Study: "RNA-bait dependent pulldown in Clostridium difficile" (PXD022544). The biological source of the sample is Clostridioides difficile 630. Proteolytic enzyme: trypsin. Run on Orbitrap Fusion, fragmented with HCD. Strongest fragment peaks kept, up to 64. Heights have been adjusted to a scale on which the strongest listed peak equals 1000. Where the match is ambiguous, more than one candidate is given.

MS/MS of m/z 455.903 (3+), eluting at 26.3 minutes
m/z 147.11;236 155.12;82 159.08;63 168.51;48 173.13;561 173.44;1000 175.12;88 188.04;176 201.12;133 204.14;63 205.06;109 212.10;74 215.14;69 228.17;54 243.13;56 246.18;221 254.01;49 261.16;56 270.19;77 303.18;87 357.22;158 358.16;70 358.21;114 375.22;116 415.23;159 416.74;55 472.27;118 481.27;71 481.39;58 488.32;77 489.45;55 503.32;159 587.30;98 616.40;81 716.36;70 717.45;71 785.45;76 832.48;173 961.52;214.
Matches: {"GM[Oxidation]SLEDTLKEVK": "near certain"}
Formula: C57H100N14O22S
Theoretical neutral mass: 1364.6857 Da
Cleavages seen: 9 of 11
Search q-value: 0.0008
Protein match: Glycerol-3-phosphate dehydrogenase [NAD(P)+] (gpsA, Q182W5)
Protein positions: 268-279
Taxon: Clostridioides difficile
Order not shown by the fragments: G1-M2, S3-L4
What each peak is:
m/z 147.11;236 [y1] 155.12;82 [unassigned] 159.08;63 [unassigned] 168.51;48 [unassigned] 173.13;561 [unassigned] 173.44;1000 [unassigned] 175.12;88 [unassigned] 188.04;176 [unassigned] 201.12;133 [unassigned] 204.14;63 [unassigned] 205.06;109 [b2] 212.10;74 [unassigned] 215.14;69 [unassigned] 228.17;54 [y2-H2O] 243.13;56 [unassigned] 246.18;221 [y2] 254.01;49 [unassigned] 261.16;56 [unassigned] 270.19;77 [unassigned] 303.18;87 [unassigned] 357.22;158 [y3-H2O] 358.16;70 [internal LED] 358.21;114 [unassigned] 375.22;116 [y3] 415.23;159 [unassigned] 416.74;55 [y7++] 472.27;118 [y8-H2O++] 481.27;71 [y8++] 481.39;58 [unassigned] 488.32;77 [unassigned] 489.45;55 [unassigned] 503.32;159 [y4] 587.30;98 [unassigned] 616.40;81 [y5] 716.36;70 [unassigned] 717.45;71 [y6] 785.45;76 [unassigned] 832.48;173 [y7] 961.52;214 [y8].